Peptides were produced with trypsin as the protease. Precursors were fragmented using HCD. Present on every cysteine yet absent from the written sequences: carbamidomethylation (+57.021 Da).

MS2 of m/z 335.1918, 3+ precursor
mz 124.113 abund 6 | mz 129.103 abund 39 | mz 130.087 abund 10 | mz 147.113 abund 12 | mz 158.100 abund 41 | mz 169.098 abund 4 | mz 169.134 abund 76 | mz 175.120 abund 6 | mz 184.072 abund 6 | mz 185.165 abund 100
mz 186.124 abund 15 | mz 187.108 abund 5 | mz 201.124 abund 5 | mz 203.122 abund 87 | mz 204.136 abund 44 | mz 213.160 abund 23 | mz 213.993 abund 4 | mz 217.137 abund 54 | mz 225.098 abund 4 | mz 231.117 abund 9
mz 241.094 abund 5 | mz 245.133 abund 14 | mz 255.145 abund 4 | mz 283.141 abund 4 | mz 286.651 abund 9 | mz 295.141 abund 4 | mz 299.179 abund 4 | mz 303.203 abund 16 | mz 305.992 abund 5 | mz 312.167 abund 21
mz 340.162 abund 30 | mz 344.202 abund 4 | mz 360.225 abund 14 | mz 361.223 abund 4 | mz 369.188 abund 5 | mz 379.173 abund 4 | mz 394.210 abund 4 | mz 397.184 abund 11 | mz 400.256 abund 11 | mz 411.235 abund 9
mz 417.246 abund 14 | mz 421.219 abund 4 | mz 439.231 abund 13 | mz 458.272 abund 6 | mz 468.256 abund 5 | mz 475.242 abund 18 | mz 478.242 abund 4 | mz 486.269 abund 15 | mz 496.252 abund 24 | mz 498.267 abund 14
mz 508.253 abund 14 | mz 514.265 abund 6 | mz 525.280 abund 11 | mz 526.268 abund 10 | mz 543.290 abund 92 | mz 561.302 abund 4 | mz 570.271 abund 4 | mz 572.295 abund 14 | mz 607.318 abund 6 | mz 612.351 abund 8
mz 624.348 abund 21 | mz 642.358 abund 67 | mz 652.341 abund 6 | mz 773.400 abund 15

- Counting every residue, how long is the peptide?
  A total of 11 residues.

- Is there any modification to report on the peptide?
  Modifications to report: none.

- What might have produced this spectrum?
  VIMVGSGGVGK
Estimated probability: 99%

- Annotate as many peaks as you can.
  147.11 is y1; 204.14 is y2; 303.20 is y3; 360.23 is y4; 417.25 is y5; 561.30 is y7; 213.16 is b2; 344.20 is b3; 129.10 is y1-H2O; 130.09 is y1-NH3; 186.12 is y2-H2O; 187.11 is y2-NH3; 486.27 is y6-H2O; 543.29 is y7-H2O; 642.36 is y8-H2O; 773.40 is y9-H2O; 185.17 is a2

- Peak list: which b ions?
  b2 and b3.

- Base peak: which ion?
  Identity of m/z 185.165: a2 - the first 2 residues (VI), charge 1+, minus CO.